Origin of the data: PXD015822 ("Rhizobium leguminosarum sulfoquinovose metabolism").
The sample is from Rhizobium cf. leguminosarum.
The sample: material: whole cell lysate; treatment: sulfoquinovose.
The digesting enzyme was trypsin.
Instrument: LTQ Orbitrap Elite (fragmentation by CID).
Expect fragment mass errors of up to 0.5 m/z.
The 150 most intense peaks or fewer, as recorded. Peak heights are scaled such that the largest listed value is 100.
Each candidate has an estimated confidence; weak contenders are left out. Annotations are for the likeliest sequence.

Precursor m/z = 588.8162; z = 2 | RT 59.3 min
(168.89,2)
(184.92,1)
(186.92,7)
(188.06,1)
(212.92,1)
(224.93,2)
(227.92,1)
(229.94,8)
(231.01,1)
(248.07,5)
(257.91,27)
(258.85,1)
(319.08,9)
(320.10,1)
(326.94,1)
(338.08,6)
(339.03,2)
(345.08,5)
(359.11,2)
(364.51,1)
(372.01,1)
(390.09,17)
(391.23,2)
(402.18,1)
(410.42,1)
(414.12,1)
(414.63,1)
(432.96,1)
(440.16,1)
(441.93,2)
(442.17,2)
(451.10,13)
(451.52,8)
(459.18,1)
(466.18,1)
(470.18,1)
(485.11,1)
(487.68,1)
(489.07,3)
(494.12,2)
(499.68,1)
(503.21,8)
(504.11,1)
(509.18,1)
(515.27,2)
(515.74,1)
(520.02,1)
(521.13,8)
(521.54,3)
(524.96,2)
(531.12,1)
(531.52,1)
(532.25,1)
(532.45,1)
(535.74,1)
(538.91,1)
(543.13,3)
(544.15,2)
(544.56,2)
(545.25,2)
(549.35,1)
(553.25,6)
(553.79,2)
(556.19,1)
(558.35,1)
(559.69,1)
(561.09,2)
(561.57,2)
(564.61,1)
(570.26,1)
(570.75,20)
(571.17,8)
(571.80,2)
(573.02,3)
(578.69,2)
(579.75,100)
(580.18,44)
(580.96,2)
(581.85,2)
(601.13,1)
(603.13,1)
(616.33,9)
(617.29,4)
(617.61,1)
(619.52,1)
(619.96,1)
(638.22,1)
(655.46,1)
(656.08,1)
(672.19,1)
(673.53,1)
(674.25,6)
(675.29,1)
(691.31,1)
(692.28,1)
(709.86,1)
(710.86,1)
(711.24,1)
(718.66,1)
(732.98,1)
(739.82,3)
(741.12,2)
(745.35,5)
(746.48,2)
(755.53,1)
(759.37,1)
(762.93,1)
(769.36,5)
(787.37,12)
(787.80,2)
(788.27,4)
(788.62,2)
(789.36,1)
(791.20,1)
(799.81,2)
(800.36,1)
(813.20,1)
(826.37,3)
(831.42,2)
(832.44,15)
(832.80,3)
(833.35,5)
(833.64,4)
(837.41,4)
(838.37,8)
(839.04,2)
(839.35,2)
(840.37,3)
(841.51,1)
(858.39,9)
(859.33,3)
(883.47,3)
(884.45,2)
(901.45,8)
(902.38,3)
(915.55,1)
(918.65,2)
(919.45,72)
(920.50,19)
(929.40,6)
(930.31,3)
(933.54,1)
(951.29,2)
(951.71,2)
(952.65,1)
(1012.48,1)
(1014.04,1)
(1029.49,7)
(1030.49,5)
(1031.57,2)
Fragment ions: 579.75 [parent-H2O²⁺] | 919.45 [y9] | 257.91 [b2] | 920.50 [y9 13C] | 390.09 [y4] | 832.44 [y8] | 451.10 [y9-H2O²⁺] | 787.37 [b7] | 858.39 [b8] | 319.08 [y3] | 616.33 [y6] | 503.21 [y5] | 553.25 [y10²⁺] | 929.40 [b9] | 674.25 [b6] | 745.35 [y7] | 1030.49 [b10] | 345.08 [b3] | 248.07 [y2] | 769.36 [b7-H2O] | 617.29 [y6 13C] | 543.13 [b5-H2O] | 930.31 [b9 13C] | 859.33 [b8 13C] | 840.37 [b8-H2O] | 746.48 [y7 13C] | 561.09 [b5] | 1031.57 [b10 13C] | 391.23 [y4 13C] | 841.51 [b8-H2O 13C] | 675.29 [b6 13C] | 504.11 [y5 13C]
First choice: AWSSELLAATK - 99%
Modified residues: none | Error: -0.7 ppm | Matched intensity: 56% | Bonds covered: 10 of 10 | Order not fixed by the main ion series: none